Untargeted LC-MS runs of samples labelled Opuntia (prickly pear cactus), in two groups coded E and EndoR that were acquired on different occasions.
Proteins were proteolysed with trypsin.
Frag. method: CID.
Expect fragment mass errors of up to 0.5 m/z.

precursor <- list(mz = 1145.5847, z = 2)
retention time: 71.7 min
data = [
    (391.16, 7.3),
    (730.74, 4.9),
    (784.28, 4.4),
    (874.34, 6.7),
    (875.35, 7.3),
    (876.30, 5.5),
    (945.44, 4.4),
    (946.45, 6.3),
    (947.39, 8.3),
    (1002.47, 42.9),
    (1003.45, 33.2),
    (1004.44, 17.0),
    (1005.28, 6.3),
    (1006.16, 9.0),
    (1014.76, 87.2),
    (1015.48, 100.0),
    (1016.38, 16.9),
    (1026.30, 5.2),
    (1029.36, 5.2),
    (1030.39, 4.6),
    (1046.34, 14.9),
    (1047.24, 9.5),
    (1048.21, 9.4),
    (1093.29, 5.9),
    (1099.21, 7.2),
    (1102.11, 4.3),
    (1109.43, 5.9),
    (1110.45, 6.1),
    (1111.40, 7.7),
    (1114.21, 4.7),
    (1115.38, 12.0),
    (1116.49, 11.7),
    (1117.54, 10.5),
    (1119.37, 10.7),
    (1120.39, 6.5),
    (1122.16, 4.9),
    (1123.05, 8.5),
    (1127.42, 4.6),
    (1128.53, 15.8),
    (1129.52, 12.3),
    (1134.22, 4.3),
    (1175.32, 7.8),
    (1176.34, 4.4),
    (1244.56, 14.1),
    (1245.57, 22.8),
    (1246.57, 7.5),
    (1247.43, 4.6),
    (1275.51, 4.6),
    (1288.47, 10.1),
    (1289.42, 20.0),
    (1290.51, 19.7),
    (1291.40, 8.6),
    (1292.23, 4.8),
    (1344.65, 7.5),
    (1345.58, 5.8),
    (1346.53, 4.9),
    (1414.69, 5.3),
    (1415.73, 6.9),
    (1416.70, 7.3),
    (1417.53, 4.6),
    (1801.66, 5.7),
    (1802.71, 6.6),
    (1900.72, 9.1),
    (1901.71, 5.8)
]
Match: VYPEGSNEAVEIGAGDLVVFPK
Probability correct: 90%
Mods: none; Chemical formula: C104H160N24O34; Error: +0.9 ppm; Share of listed intensity explained: 38%; Backbone bonds with an ion: 9 of 21; Neutral mass: 2289.155 Da
Interpreted peaks: 391.16: y3, 874.34: y8, 876.30: b8, 945.44: y9, 947.39: b9, 1002.47: y10, 1003.45: y10 M+1, 1014.76: y20²⁺, 1029.36: b10-NH3, 1046.34: b10, 1047.24: b10 M+1, 1115.38: y11, 1175.32: b11, 1176.34: b11 M+1, 1244.56: y12, 1288.47: b12, 1414.69: y14, 1416.70: b14, 1417.53: b14 M+1